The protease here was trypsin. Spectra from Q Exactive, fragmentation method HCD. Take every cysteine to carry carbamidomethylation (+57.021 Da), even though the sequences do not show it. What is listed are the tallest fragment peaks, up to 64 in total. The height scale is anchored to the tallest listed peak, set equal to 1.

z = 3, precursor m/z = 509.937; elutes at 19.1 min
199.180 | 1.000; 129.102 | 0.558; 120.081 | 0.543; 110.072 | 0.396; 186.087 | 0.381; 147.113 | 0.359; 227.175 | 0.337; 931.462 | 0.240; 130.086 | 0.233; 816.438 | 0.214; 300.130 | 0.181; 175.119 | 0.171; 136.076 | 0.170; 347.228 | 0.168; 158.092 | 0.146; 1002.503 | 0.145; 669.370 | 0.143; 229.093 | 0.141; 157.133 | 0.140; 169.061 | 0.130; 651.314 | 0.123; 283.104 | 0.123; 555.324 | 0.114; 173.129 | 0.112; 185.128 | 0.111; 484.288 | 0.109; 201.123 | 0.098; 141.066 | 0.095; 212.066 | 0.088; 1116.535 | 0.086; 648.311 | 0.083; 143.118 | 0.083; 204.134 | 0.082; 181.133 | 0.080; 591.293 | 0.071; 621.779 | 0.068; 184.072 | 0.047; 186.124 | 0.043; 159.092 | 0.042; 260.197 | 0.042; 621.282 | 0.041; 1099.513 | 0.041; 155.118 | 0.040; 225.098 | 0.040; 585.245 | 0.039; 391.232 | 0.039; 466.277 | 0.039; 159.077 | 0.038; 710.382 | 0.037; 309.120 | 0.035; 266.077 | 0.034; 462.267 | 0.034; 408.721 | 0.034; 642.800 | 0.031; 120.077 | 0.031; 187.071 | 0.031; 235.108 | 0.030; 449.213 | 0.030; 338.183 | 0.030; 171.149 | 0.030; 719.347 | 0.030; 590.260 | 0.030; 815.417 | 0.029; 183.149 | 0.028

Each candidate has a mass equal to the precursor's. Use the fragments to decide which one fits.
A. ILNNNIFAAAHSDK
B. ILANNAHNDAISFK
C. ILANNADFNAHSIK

C, which is ILANNADFNAHSIK. Matches among the b and y ions: 3 for A, 6 for B and 14 for C.

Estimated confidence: confident
Explained peaks: 110.07 [imm(H)]; 120.08 [imm(F)]; 129.10 [y1-H2O]; 130.09 [y1-NH3]; 147.11 [y1]; 157.13 [internal LA-CO]; 158.09 [internal AN-CO]; 159.08 [internal AD-CO]; 173.13 [internal SI-CO]; 185.13 [internal LA]; 186.09 [internal AN]; 187.07 [internal AD]; 199.18 [a2]; 201.12 [internal SI]; 225.10 [internal HS]; 227.18 [b2]; 229.09 [internal NN]; 260.20 [y2]; 300.13 [internal ANN]; 338.18 [internal HSI]; 347.23 [y3]; 408.72 [y7 2+]; 466.28 [y4-H2O]; 484.29 [y4]; 555.32 [y5]; 591.29 [b11 2+]; 642.80 [y12-NH3 2+]; 651.31 [y12 2+]; 669.37 [y6]; 816.44 [y7]; 931.46 [y8]; 1002.50 [y9]; 1099.51 [y10-NH3]; 1116.54 [y10]